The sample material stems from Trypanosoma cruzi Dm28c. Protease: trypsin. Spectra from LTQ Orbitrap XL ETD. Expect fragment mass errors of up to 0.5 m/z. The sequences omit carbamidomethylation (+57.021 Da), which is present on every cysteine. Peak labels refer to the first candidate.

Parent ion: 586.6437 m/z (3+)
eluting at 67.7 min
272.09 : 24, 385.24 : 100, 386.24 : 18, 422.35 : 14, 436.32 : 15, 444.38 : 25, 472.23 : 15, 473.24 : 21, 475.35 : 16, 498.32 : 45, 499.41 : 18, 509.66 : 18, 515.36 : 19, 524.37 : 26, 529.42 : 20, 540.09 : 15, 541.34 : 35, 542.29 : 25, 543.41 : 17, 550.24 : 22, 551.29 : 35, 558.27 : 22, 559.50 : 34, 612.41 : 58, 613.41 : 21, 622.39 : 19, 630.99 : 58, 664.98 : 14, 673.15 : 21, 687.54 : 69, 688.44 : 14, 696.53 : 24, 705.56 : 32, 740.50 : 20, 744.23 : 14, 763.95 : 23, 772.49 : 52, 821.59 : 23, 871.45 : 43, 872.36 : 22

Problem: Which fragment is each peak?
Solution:
  272.09 y2
  385.24 y3
  498.32 y4
  612.41 y5
  740.50 y6
  444.38 y7^2+
  772.49 y12^2+
  871.45 b7
  436.32 b7^2+
  630.99 b10^2+
  687.54 b11^2+
  386.24 y3 13C
  499.41 y4 13C
  613.41 y5 13C
  872.36 b7 13C

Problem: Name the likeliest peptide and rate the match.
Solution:
  VDLCHFVFQNILPR | 99%

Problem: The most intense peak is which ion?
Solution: m/z 385.24 is identified as y3, representing the last 3 residues (LPR), charge 1+.

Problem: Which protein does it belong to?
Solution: Acyl-CoA dehydrogenase (TCDM_06407, V5DCV2), residues 586 to 599.

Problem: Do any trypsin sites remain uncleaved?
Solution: Zero missed sites.

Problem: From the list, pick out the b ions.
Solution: b7, b10 and b11.